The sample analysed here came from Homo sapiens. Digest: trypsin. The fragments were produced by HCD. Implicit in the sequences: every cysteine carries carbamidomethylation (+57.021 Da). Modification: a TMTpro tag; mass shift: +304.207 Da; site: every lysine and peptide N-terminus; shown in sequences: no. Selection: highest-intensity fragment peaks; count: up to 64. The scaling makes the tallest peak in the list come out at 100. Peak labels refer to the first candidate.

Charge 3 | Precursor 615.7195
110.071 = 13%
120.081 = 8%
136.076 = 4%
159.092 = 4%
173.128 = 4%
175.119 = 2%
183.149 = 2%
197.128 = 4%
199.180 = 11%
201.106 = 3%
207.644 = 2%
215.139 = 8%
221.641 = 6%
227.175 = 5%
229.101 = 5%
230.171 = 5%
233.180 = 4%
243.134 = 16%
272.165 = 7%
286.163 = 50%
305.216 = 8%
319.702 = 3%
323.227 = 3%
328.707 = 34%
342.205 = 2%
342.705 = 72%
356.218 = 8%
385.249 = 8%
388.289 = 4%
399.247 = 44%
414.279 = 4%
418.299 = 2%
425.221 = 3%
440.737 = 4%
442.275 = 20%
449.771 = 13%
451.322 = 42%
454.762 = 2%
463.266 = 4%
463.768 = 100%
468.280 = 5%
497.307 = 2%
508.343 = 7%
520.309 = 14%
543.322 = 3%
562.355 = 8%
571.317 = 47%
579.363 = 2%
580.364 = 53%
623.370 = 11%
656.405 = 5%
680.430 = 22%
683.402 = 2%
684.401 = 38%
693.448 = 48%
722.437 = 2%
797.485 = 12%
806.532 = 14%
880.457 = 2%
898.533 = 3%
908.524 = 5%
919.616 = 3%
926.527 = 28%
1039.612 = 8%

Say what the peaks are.
451.322 (y1 +K), 580.364 (y2 +E), 693.448 (y3 +I), 806.532 (y4 +I), 919.616 (y5 +L), 442.275 (b1 +H), 221.641 (b1²⁺), 571.317 (b2 +E), 286.163 (b2²⁺), 684.401 (b3 +I), 342.705 (b3²⁺), 797.485 (b4 +L), 399.247 (b4²⁺), 926.527 (b5 +E), 463.768 (b5²⁺), 1039.612 (b6 +L), 520.309 (b6²⁺), 562.355 (y2-H2O), 908.524 (b5-H2O), 454.762 (b5-H2O²⁺), 414.279 (a1), 543.322 (a2), 656.405 (a3), 898.533 (a5), 199.180 (IL-CO internal), 215.139 (EI-CO internal), 227.175 (IL internal), 243.134 (EI internal), 356.218 (EIL internal), 110.071 (immonium H), 305.216 (tag ion)

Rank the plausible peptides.
HEILELIIEK - almost certain, 99%

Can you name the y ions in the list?
y1, y2, y3, y4 and y5.

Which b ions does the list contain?
b1, b2, b3, b4, b5 and b6.

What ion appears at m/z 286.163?
Ion b2²⁺ is the peak at m/z 286.163: the first 2 residues (HE), charge 2+.

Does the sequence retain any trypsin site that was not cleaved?
None were missed.